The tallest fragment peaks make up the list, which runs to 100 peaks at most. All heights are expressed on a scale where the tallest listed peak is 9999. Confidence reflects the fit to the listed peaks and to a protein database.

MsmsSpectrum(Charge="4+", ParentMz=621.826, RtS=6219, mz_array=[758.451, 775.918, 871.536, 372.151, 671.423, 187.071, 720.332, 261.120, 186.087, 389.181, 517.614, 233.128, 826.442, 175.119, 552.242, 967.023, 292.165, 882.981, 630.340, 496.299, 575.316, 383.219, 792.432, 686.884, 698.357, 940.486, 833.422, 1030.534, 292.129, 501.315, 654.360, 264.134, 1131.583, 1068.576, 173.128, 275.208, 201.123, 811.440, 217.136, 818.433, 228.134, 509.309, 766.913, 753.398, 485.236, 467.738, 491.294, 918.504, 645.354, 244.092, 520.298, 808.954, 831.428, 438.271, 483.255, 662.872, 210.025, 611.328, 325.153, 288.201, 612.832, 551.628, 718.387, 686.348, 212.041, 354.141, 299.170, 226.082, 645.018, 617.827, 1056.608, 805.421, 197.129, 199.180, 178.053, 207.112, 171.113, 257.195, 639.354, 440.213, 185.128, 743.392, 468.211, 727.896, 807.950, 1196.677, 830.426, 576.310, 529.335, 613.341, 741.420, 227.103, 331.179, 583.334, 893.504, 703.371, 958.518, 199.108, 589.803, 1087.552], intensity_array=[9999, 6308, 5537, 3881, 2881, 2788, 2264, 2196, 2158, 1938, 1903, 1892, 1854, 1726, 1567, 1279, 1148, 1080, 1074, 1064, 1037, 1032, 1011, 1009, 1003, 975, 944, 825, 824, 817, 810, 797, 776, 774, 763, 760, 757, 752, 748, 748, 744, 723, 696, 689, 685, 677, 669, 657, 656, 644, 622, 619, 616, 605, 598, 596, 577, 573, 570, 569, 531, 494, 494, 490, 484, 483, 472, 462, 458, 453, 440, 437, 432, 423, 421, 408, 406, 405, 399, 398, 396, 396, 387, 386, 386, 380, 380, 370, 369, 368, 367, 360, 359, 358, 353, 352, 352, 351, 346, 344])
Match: PYQYPALTPEQKKELSDIAHR
Match confidence: 99%
Modified residues: none
Formula: C112H174N30O34
Matched intensity: 41%
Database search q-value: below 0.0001
Residues the ladder does not order: P1-Y2, P9-E10, A19-H20
Identified fragments: 175.119 (y1) | 383.219 (y3) | 496.299 (y4) | 611.328 (y5) | 698.357 (y6) | 811.440 (y7) | 940.486 (y8) | 1068.576 (y9) | 1196.677 (y10) | 662.872 (y11(2+)) | 775.918 (y13(2+)) | 517.614 (y13(3+)) | 826.442 (y14(2+)) | 882.981 (y15(2+)) | 918.504 (y16(2+)) | 967.023 (y17(2+)) | 645.018 (y17(3+)) | 261.120 (b2) | 389.181 (b3) | 552.242 (b4) | 720.332 (b6) | 833.422 (b7) | 654.360 (y11-17(2+)) | 718.387 (y12-18(2+)) | 766.913 (y13-18(2+)) | 958.518 (y17-17(2+)) | 372.151 (b3-17) | 233.128 (a2) | 805.421 (a7) | 483.255 (internal PEQK) | 645.354 (y17(3+) isotope)
Likely interfering peptide: DAGQISGLNVLR (2+), giving 187.071 (b2) | 244.092 (b3) | 288.201 (y2) | 485.236 (b5) | 501.315 (y4) | 671.423 (y6) | 758.451 (y7) | 871.536 (y8) | 1056.608 (y10)

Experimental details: Species listed for the study: Homo sapiens and Mus musculus. The peptides come from proteins digested with trypsin. The instrument was Q Exactive.